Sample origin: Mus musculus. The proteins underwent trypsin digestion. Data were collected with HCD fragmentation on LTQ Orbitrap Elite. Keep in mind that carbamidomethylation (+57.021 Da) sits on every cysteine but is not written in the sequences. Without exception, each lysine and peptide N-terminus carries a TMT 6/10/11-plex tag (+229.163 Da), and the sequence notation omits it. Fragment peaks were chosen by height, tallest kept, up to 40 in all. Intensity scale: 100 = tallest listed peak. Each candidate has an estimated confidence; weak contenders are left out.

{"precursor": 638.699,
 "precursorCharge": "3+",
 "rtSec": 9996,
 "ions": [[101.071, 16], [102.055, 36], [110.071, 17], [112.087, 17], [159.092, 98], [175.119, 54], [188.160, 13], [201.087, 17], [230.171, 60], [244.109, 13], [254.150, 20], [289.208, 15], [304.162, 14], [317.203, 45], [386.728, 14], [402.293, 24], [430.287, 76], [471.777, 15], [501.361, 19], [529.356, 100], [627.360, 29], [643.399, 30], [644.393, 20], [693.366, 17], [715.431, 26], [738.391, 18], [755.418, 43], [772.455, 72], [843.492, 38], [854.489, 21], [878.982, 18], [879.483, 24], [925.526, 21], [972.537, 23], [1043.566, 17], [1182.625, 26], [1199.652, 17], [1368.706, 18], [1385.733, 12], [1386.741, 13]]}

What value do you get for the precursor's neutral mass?
First m/z − 1.00728, then × 3: 1913.075 Da.

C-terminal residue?
Arginine, R.

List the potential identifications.
SLVWGAEAVQALRER
Match probability: 99%

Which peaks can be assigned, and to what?
101.071 imm. Q | 102.055 imm. E | 112.087 imm. R-NH3 | 159.092 imm. W | 175.119 y1 | 201.087 internal AE | 230.171 intact tag | 244.109 internal WG | 289.208 a1 | 304.162 y2 | 317.203 b1 | 386.728 y6 2+ | 402.293 a2 | 430.287 b2 | 471.777 y8 2+ | 501.361 a3 | 529.356 b3 | 627.360 y5-NH3 | 644.393 y5 | 693.366 y12 2+ | 715.431 b4 | 755.418 y6-NH3 | 772.455 b5 | 843.492 b6 | 854.489 y7-NH3 | 925.526 y8-NH3 | 972.537 b7 | 1043.566 b8 | 1182.625 y11-NH3 | 1199.652 y11 | 1368.706 y12-NH3 | 1385.733 y12 | 1386.741 y12 M+1